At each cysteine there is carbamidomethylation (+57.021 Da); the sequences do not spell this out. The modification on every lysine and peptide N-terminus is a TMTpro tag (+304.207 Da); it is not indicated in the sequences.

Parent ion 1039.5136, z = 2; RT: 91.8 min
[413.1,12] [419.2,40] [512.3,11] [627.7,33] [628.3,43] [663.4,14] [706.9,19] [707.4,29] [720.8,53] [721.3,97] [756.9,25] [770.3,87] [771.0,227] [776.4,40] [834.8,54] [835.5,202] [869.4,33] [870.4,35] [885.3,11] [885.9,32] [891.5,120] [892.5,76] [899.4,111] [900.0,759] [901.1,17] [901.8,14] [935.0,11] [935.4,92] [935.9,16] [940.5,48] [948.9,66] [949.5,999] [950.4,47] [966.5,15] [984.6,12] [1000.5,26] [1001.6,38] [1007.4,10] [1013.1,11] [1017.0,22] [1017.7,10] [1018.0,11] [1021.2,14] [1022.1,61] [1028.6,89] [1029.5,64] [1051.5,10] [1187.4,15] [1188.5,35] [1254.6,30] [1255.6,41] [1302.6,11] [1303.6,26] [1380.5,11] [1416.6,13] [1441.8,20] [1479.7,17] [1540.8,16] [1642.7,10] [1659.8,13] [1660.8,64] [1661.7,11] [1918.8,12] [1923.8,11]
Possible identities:
- NPFIDHPEWVEEVY	confident, 99%
PTMs: only the fixed ones
Measured neutral mass: 2077.013 Da
Annotated peaks: 419.2 b1, 627.7 b8 2+, 721.3 b9 2+, 770.3 b10 2+, 776.4 b4, 834.8 b11 2+, 891.5 b5, 892.5 b5 iso1, 899.4 b12 2+, 935.4 y7-H2O, 948.9 b13 2+, 1000.5 a6, 1028.6 b6, 1029.5 b6 iso1, 1254.6 b8

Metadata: The specimen is from Streptomyces formicae. Experimental condition: material: whole-cell biomass; medium: SFM agar; time: 5 days growth. Proteins were subjected to digestion with trypsin. Fragment spectra were generated by CID and measured on Orbitrap Eclipse. Fragments were measured at unit resolution, so match them within 0.5 m/z.